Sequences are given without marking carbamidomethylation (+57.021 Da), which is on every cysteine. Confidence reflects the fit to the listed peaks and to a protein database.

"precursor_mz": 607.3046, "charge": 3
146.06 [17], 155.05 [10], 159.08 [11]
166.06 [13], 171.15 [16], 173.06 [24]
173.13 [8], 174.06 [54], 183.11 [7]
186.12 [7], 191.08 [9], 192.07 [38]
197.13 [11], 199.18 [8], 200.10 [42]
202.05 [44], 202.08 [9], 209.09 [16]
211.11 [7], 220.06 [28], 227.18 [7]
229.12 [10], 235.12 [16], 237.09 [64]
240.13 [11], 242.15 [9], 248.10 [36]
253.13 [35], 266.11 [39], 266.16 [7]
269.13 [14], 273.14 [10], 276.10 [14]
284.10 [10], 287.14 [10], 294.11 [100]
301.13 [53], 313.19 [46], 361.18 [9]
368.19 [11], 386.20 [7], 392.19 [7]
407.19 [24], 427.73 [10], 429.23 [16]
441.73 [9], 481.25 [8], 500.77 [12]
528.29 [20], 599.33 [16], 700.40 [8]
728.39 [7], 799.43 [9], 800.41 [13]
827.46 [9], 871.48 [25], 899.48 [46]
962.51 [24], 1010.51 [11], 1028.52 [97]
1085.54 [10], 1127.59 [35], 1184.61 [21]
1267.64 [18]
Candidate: YHKVASNVEVGTQLGW[Dioxidation]
Chance of being right: 90%
Formula: C81H122N22O26
Organism: Caenorhabditis elegans
Observed mass: 1818.892 Da
Marked peaks: 159.08: internal AS | 202.08: internal SN | 211.11: internal VE-H2O | 229.12: internal VE | 237.09: y1 | 242.15: internal QL | 266.16: internal HK | 269.13: internal GTQ-H2O | 273.14: a2 | 276.10: y2-H2O | 287.14: internal GTQ | 294.11: y2 | 301.13: b2 | 386.20: internal VGTQ | 392.19: b7-NH3²⁺ | 407.19: y3 | 429.23: b3 | 441.73: b8-NH3²⁺ | 528.29: b4 | 599.33: b5 | 800.41: b7 | 871.48: a8 | 899.48: b8 | 1010.51: b9-H2O | 1028.52: b9 | 1127.59: b10 | 1184.61: b11 | 1267.64: b12-H2O

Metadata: Material from Caenorhabditis elegans was analysed. Sample details: strain: syp-4::ha(ie29); gfp::cosa-1(meIs8); genotype: HA-tagged SYP-4, GFP-tagged COSA-1; material: meiotic nuclei from germline; time: young adult (48 hours after L1); medium: peptone-enriched nematode growth medium with E. coli OP50; treatment: bait: anti-HA antibody (SYP-4::HA); extract: anti-HA immunoprecipitation, in-gel digestion. The proteins underwent chymotrypsin digestion.